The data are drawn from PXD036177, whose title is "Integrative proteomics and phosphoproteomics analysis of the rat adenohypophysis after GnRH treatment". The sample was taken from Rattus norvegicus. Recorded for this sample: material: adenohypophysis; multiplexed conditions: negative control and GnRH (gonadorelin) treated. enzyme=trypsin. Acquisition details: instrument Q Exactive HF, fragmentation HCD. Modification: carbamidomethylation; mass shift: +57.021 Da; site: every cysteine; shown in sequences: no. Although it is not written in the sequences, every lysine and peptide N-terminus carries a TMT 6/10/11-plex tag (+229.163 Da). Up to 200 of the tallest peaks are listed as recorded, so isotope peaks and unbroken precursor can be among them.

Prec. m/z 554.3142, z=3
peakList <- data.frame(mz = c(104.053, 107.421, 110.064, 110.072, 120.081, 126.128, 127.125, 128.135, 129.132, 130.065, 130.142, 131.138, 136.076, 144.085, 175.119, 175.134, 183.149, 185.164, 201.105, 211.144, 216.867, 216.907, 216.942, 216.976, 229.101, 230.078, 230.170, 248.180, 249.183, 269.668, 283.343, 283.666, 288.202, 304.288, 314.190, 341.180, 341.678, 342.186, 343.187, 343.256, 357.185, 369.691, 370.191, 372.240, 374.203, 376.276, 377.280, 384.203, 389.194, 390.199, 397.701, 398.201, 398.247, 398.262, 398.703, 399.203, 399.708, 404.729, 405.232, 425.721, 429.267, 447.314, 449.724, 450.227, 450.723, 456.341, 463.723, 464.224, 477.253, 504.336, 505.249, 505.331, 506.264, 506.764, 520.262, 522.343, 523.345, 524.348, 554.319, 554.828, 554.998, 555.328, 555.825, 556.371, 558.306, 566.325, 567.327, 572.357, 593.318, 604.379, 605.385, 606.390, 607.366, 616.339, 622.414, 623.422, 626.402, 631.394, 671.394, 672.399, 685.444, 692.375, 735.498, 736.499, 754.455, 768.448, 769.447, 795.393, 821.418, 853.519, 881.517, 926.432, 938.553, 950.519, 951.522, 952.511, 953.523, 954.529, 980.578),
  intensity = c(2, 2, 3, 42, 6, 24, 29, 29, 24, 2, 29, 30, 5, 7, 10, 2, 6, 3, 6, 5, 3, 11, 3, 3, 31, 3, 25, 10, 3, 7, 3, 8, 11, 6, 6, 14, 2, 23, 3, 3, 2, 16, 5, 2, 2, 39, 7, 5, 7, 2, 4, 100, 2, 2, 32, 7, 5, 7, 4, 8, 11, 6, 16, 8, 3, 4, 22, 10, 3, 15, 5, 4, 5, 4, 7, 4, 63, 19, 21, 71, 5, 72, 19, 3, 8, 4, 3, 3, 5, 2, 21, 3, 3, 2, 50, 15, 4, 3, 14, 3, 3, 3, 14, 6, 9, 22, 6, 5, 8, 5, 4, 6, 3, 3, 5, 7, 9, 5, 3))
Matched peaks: 398.201 = b7^2, 523.345 = y2, 622.414 = y3, 110.072 = imm. H, 376.276 = y1, 398.703 = b7^2 iso1, 131.138 = tag reporter, 127.125 = tag reporter, 130.142 = tag reporter, 128.135 = tag reporter, 230.170 = tag ion, 126.128 = tag reporter, 129.132 = tag reporter, 463.723 = b8^2, 605.385 = y3-NH3, 524.348 = y2 iso1, 369.691 = b6^2, 623.422 = y3 iso1, 735.498 = y4, 341.180 = b5^2, 429.267 = b3, 464.224 = b8^2 iso1, 283.666 = b4^2, 399.203 = b7^2 iso2, 389.194 = b7-H2O^2, 377.280 = y1 iso1, 520.262 = b9^2, 926.432 = b8, 736.499 = y4 iso1, 120.081 = imm. F, 370.191 = b6^2 iso1, 795.393 = b7, 399.708 = b7^2 iso3, 566.325 = b4, 505.331 = y2-H2O, 980.578 = y7, 230.078 = internal-DGG, 606.390 = y3-NH3 iso1, 567.327 = b4 iso1, 104.053 = imm. M
Proposed sequence: AAGHDGGMIVFK
Probability correct: 99%
Competing matches: none
Elemental formula: C69[13C]8H123N17[15N]2O19S
Precursor mass error: +2.1 ppm
Share of listed intensity explained: 55%
Bonds covered: 9 of 11
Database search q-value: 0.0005
Measured neutral mass: 1659.921 Da
Order not fixed by the main ion series: A1-G3